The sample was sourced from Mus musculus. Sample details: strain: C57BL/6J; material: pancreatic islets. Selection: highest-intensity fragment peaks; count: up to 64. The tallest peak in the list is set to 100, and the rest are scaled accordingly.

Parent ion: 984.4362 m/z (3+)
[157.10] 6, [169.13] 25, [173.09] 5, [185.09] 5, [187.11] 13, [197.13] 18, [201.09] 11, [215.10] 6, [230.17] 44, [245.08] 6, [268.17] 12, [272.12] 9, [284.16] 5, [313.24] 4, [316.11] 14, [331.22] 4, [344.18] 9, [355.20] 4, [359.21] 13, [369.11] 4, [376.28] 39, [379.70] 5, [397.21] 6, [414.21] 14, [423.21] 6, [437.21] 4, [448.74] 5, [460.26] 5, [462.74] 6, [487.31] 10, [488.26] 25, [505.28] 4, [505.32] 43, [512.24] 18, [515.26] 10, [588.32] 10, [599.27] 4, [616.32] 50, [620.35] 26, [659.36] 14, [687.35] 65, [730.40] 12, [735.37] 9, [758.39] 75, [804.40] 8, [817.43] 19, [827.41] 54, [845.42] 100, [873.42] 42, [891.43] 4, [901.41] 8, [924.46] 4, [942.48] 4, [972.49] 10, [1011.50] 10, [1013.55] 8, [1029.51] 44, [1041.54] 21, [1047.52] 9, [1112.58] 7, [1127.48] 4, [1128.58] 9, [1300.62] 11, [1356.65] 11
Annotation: 376.28 -> y1 +K(+229.16), 505.32 -> y2 +E, 620.35 -> y3 +D, 735.37 -> y4 +D, 359.21 -> b1 +(+229.16)-E, 488.26 -> b2 +E, 616.32 -> b3 +Q, 687.35 -> b4 +A, 758.39 -> b5 +A, 845.42 -> b6 +S, 942.48 -> b7 +P, 1041.54 -> b8 +V, 1112.58 -> b9 +A, 1356.65 -> b11 +ED, 487.31 -> y2-H2O, 804.40 -> y5-H3PO4, 1127.48 -> y8-H3PO4, 827.41 -> b6-H2O, 924.46 -> b7-H2O, 331.22 -> a1, 460.26 -> a2, 588.32 -> a3, 659.36 -> a4, 730.40 -> a5, 817.43 -> a6, 1013.55 -> a8, 157.10 -> internal VG, 169.13 -> internal PV-CO, 173.09 -> internal AE-CO, 185.09 -> internal SP, 187.11 -> internal DV-CO, 197.13 -> internal PV, 201.09 -> internal AE, 215.10 -> internal DV, 245.08 -> internal ED, 268.17 -> internal PVA, 272.12 -> internal DVG, 284.16 -> internal SPV, 316.11 -> internal AED, 355.20 -> internal ASPV, 397.21 -> internal PVAE, 512.24 -> internal PVAED, 230.17 -> cleaved tag
Peptide: (+229.16)-EEQAASPVAEDVGDVGVS(+79.97)S(+79.97)DDEK(+229.16) 99%
PTMs: a TMT 6/10/11-plex tag on the N-terminus, phosphorylation on S18, phosphorylation on S19 and a TMT 6/10/11-plex tag on K23
Calculated monoisotopic mass: 2950.2775 Da
Explained intensity: 79%
Residues the ladder does not order: E10-D11, V12-S19